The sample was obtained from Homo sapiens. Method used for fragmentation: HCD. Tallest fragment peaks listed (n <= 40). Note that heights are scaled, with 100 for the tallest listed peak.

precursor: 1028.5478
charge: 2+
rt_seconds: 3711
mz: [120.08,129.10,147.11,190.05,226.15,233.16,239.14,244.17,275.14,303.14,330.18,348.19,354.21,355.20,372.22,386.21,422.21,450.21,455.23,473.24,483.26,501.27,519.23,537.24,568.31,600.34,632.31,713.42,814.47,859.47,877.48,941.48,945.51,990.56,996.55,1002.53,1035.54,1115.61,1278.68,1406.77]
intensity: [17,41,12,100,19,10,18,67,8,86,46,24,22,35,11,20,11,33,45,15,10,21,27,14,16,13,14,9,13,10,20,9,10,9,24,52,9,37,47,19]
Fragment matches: 147.11 is y1; 244.17 is y2; 372.22 is y3; 501.27 is y4; 600.34 is y5; 713.42 is y6; 814.47 is y7; 945.51 is y8; 1002.53 is y9; 1115.61 is y10; 1278.68 is y11; 1406.77 is y12; 877.48 is y15 2+; 190.05 is b1; 303.14 is b2; 450.21 is b3; 537.24 is b4; 941.48 is b7; 129.10 is y1-H2O; 226.15 is y2-H2O; 354.21 is y3-H2O; 355.20 is y3-NH3; 483.26 is y4-H2O; 239.14 is b2-CH4SO; 386.21 is b3-CH4SO; 473.24 is b4-CH4SO; 519.23 is b4-H2O; 632.31 is b5-H2O; 990.56 is b8-CH4SO; 275.14 is a2; 422.21 is a3; 996.55 is parent-CH4SO 2+; 330.18 is internal LFS-H2O; 348.19 is internal LFS; 120.08 is Imm-F
Peptide: (+42.01)-M(+15.99)LFSLKYLGMTLVEQPK - 99%
Modified residues: acetylation on the N-terminus and oxidation on M1; Calculated mass: 2055.0785 Da; Bond coverage: 16 of 16; Organism: Homo sapiens; Order not fixed by the main ion series: none